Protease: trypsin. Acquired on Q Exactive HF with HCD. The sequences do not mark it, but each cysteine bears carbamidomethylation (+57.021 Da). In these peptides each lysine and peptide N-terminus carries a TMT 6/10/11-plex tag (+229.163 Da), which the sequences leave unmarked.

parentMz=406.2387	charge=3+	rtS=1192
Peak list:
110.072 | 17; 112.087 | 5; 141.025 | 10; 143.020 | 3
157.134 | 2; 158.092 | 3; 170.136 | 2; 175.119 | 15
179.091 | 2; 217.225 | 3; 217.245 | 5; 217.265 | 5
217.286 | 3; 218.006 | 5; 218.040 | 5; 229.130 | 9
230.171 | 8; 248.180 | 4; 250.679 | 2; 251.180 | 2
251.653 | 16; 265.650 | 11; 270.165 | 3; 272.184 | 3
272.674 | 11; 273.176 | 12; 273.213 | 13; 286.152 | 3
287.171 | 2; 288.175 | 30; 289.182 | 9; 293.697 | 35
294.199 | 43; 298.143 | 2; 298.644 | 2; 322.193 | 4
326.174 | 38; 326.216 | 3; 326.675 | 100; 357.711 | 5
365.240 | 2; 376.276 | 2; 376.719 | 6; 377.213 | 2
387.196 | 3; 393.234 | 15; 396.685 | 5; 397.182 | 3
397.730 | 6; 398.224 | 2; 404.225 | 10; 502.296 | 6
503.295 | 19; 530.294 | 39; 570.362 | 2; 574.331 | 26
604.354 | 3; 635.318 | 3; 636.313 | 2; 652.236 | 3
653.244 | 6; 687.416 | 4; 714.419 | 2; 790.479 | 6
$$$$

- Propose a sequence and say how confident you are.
  YHLAVTQR (99%)

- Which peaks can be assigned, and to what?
  y1 (175.119), y3 (404.225), y4 (503.295), y5 (574.331), y6 (687.416), b1 (393.234), b2 (530.294), b2^2+ (265.650), b3^2+ (322.193), b4 (714.419), b4^2+ (357.711), y1-17 (158.092), y2-17 (286.152), y3-17 (387.196), a1 (365.240), a2 (502.296), immonium H (110.072), immonium R-17 (112.087), intact tag (230.171)

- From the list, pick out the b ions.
  b1, b2, b3 and b4.

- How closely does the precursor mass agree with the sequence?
  Error in ppm: +1.3 (calculated m/z 406.2382).

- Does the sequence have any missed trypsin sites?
  No, none.